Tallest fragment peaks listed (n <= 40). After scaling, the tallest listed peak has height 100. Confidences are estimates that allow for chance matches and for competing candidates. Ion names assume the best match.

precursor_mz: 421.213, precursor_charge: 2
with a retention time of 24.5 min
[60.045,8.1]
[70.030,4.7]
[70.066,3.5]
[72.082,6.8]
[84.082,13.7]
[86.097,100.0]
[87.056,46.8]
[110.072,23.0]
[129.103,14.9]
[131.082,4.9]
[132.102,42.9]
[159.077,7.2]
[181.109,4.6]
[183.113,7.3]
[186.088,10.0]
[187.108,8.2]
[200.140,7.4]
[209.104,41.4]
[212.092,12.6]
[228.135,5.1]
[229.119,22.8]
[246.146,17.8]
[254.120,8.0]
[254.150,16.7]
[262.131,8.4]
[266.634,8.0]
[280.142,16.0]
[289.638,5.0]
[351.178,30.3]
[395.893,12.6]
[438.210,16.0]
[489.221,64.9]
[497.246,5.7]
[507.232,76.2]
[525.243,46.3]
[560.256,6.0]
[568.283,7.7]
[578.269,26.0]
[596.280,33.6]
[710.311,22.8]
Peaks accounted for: 60.05 S immonium, 86.10 L/I immonium, 87.06 N immonium, 110.07 H immonium, 131.08 internal-AS-CO, 132.10 y1, 159.08 internal-AS, 181.11 a2, 186.09 internal-AN, 209.10 b2, 228.14 y2-H2O, 229.12 y2-NH3, 246.15 y2, 254.12 b6-H2O++, 262.13 b3-H2O, 280.14 b3, 289.64 b7-H2O++, 351.18 b4, 438.21 b5, 497.25 a6, 507.23 b6-H2O, 525.24 b6, 568.28 a7, 578.27 b7-H2O, 596.28 b7
Best hit: HAAASSANL 0.99
Modified residues: none; Chemical formula: C34H56N12O13; Calculated monoisotopic mass: 840.4090 Da; Share of listed intensity explained: 74%; From protein: Protein phosphatase EYA4 (EYA4, O95677); Position in protein: 457-465; Taxon: Homo sapiens; Neutral mass: 840.411 Da; Order not shown by the fragments: H1-A2

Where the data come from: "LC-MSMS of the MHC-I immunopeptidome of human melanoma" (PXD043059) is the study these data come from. Origin (species): Homo sapiens. Experimental condition: extract: MHC class I immunoprecipitated peptides. Proteolytic digestion was not part of the sample preparation. Tandem mass spectra were obtained on orbitrap.